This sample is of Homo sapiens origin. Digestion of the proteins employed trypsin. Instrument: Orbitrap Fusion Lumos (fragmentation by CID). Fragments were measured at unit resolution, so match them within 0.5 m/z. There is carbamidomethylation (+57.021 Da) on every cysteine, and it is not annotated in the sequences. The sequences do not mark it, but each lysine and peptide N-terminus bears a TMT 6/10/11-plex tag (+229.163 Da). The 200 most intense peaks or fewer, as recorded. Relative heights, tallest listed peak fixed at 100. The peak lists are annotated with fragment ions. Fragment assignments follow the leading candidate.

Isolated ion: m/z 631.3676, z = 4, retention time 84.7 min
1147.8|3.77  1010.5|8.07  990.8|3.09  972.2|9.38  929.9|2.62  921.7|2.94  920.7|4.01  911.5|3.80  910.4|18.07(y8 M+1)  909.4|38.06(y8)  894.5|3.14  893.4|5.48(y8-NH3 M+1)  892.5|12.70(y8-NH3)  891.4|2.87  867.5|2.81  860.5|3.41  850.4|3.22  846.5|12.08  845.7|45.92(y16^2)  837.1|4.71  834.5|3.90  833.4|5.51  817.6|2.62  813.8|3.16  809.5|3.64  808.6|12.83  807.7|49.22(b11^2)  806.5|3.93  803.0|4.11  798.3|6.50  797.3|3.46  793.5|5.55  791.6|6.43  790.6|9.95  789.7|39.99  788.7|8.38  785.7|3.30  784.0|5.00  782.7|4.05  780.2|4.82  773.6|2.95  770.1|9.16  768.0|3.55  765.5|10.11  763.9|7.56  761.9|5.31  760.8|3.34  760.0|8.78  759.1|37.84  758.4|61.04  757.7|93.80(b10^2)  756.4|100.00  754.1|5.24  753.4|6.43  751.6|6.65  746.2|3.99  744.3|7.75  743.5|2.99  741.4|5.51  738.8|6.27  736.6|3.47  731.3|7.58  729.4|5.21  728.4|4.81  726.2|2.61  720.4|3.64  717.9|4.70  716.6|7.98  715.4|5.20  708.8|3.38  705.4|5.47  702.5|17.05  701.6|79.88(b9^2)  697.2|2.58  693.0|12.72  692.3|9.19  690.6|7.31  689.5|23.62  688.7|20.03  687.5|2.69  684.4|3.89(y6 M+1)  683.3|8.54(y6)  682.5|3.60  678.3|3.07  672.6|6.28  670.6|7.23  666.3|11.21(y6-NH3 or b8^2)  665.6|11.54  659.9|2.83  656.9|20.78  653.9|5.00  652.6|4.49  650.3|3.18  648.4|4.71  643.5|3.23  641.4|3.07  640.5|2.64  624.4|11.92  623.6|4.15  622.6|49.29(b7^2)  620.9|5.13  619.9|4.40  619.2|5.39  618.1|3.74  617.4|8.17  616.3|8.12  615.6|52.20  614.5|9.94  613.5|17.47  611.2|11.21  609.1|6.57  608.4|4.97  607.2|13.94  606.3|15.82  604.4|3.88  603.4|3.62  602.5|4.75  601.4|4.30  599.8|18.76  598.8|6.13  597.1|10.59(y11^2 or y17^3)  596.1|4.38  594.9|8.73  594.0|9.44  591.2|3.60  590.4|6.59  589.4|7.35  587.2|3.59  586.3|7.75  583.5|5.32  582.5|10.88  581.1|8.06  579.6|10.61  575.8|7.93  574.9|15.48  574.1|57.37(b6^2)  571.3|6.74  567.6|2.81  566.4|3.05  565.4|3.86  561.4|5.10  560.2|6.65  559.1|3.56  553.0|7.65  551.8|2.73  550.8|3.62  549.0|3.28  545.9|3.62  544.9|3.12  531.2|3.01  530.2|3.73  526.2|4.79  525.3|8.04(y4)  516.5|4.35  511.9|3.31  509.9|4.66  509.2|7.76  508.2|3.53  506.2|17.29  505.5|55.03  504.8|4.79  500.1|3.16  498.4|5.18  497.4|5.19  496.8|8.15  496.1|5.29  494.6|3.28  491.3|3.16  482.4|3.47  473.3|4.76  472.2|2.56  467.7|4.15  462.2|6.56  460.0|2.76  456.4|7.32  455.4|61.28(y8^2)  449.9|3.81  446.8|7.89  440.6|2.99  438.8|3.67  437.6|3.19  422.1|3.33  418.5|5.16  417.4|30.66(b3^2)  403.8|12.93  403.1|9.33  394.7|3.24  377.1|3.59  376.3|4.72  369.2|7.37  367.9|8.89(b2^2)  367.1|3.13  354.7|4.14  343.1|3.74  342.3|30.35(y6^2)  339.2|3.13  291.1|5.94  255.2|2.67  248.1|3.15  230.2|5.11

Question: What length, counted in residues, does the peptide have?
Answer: Number of residues: 19.

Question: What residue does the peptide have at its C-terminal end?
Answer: R (arginine).

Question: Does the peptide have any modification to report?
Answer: Negative.

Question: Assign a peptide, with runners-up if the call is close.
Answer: {"FKVPSEPSALVPESAPRPR": "confident"}

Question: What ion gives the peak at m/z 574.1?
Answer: Ion b6^2 is the peak at m/z 574.1: the first 6 residues (FKVPSE), charge 2+.

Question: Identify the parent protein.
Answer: NAC-alpha domain-containing protein 1 (NACAD, O15069), residues 1484 to 1502.

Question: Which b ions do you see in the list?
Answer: b2, b3, b6, b7, b9, b10 and b11.